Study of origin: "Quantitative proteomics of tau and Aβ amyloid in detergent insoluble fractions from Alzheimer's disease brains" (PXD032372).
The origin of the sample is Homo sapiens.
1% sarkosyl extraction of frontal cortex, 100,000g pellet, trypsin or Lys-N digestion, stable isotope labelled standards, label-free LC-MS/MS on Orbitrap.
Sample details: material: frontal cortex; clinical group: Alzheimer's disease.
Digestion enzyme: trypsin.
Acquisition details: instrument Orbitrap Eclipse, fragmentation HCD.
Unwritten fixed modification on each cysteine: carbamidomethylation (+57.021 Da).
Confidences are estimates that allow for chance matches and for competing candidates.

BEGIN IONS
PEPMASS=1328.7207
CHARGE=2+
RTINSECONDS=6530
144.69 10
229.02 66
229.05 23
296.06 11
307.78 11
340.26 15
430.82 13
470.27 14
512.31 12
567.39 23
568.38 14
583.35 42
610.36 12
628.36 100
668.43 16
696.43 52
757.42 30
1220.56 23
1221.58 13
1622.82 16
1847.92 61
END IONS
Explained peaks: 340.26: b3+, 567.39: b6+, 610.36: y6-H2O+, 628.36: y6+, 668.43: a7+, 696.43: b7+, 757.42: y7+, 1847.92: y16+
Candidates:
#1 LLLAGVEIPEPVFFCTIEPPSLSK (0.90)
Calculated mass: 2655.4234 Da; Precursor mass error: +1.3 ppm; Backbone bonds with an ion: 6 of 23; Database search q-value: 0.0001; Protein match: Ribosome-releasing factor 2, mitochondrial (GFM2, Q969S9); Location: 478-501; Protein's organism: Homo sapiens